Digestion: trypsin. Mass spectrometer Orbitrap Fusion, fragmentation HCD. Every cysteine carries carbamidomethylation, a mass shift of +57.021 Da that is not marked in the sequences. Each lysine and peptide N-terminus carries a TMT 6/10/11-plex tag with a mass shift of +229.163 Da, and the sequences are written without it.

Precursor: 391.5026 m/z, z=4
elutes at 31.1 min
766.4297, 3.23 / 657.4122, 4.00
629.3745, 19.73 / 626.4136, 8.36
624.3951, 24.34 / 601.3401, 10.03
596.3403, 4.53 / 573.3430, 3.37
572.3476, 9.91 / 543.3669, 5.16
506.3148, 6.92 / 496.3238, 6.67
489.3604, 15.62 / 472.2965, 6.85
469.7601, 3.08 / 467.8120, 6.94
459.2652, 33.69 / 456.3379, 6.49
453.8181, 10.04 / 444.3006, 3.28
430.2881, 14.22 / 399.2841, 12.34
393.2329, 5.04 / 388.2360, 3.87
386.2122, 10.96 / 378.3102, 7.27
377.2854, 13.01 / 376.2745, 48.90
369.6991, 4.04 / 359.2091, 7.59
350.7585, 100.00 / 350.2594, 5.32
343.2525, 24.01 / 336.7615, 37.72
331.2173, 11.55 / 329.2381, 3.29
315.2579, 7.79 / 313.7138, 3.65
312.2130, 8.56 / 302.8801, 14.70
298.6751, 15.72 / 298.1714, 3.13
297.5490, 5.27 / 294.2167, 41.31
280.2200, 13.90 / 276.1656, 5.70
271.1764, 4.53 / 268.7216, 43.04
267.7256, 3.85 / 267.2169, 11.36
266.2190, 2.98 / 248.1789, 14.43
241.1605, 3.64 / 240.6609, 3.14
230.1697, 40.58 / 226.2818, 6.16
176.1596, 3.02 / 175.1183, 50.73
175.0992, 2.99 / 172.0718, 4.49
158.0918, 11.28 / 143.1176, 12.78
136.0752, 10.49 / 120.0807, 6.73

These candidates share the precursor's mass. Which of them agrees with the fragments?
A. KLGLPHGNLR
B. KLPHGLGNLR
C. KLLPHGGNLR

Answer: B
Matched b and y ions per candidate: 4 for A, 12 for B and 4 for C.

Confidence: 0.99
Marked peaks:
158.0918	y1-NH3
175.1183	y1
230.1697	whole tag
271.1764	y2-NH3
294.2167	b1 2+
312.2130	b4 3+
331.2173	b5 3+
350.7585	b2 2+
399.2841	b3 2+
459.2652	y4
467.8120	b4 2+
496.3238	b5 2+
572.3476	y5
629.3745	y6
766.4297	y7